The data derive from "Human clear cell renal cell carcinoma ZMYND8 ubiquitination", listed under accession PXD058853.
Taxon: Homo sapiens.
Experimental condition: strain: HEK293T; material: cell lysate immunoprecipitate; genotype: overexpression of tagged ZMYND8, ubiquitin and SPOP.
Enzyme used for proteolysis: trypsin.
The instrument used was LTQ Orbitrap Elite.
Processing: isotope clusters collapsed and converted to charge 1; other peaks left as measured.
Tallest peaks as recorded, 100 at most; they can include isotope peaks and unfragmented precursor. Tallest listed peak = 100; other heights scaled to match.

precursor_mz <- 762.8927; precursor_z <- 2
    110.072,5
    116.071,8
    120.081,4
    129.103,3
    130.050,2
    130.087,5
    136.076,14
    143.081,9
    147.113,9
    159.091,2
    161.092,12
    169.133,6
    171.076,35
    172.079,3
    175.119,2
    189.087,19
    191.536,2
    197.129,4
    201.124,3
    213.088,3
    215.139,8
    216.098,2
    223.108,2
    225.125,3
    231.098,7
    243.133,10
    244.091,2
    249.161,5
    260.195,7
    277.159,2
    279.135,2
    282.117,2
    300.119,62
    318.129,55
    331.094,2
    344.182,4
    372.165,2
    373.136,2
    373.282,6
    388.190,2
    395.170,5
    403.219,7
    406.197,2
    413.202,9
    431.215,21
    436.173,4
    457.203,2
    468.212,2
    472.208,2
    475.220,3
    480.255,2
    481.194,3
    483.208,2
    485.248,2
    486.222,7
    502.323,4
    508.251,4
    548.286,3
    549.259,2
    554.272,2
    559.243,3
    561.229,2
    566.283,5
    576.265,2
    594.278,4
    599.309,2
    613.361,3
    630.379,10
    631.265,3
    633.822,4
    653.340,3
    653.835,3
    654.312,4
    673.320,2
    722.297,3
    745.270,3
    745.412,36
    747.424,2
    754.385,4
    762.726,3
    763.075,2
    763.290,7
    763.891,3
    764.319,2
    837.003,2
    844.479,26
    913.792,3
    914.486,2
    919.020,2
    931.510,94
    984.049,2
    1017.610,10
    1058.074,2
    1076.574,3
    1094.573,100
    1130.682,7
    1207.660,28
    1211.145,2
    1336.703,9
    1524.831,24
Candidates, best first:
* STELYSVDQELLK 99%
Modifications: none | Elemental formula: C67H109N15O25 | Theoretical neutral mass: 1523.7719 Da | Precursor error: -0.7 ppm | Matched intensity: 76% | Bonds covered: 11 of 12 | Taxon: Homo sapiens | Precursor neutral mass: 1523.771 Da
Peak assignments: y(1) = 147.113 | y(2) = 260.195 | y(3) = 373.282 | y(4) = 502.323 | y(5) = 630.379 | y(6) = 745.412 | y(7) = 844.479 | y(8) = 931.510 | y(9) = 1094.573 | y(10) = 1207.660 | y(11) = 1336.703 | b(2) = 189.087 | b(3) = 318.129 | b(4) = 431.215 | b(5) = 594.278 | y(1)-H2O = 129.103 | y(1)-NH3 = 130.087 | y(5)-NH3 = 613.361 | y(8)-NH3 = 914.486 | b(2)-H2O = 171.076 | b(3)-H2O = 300.119 | b(4)-H2O = 413.202 | b(5)-H2O = 576.265 | a(2) = 161.092 | a(4) = 403.219 | a(5) = 566.283 | precursor-NH3++ = 754.385 | int TE-H2O = 213.088 | int EL-CO = 215.139 | int DQ-CO = 216.098 | int EL-H2O = 225.125 | int TE = 231.098 | int EL = 243.133 | int DQ = 244.091 | int TEL = 344.182 | int DQE = 373.136 | int ELY-H2O = 388.190 | int ELY = 406.197 | int VDQE = 472.208 | int DQEL = 486.222 | imm(Y) = 136.076 | b(2)-H2O M+1 = 172.079